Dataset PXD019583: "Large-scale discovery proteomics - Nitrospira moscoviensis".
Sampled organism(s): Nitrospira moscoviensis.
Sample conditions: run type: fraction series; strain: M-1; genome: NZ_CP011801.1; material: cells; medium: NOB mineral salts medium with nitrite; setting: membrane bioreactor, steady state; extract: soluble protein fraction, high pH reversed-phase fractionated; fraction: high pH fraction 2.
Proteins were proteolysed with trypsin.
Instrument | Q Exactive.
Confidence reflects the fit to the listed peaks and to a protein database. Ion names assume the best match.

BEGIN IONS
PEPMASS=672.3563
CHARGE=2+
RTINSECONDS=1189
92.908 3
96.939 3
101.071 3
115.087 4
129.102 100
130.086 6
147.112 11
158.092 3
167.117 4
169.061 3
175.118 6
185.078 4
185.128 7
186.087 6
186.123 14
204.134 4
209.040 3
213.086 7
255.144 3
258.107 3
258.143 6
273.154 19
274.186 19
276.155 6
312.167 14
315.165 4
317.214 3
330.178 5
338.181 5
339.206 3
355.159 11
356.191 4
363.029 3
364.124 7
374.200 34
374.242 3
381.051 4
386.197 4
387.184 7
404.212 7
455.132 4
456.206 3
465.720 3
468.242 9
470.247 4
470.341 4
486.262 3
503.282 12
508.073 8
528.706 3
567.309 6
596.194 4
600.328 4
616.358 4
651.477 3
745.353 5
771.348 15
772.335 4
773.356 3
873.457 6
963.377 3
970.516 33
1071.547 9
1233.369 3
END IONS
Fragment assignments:
  101.071 imm Q
  129.102 y1-H2O
  130.086 y1-NH3
  147.112 y1
  255.144 b3-H2O
  258.143 y2-H2O
  273.154 b3
  276.155 y2
  355.159 int. PEQ
  356.191 b4-H2O
  374.200 b4
  386.197 y3-H2O
  387.184 y3-NH3
  404.212 y3
  456.206 int. TPEQ
  468.242 int. PEQI
  486.262 y4-NH3
  503.282 y4
  567.309 int. PEQIV
  600.328 y10^2+
  616.358 y5
  873.457 y7
  970.516 y8
  1071.547 y9
ID: SGKTPEQIVQEK
Confidence in the match: 0.99
Runners-up: nothing close
Calculated monoisotopic mass: 1342.7092 Da
Precursor mass error: -8.3 ppm
Matched intensity: 60%
Protein: Aspartyl/glutamyl-tRNA(Asn/Gln) amidotransferase subunit B (gatB, A0A0K2GFU3)
Protein positions: 398-409
Species: Nitrospira moscoviensis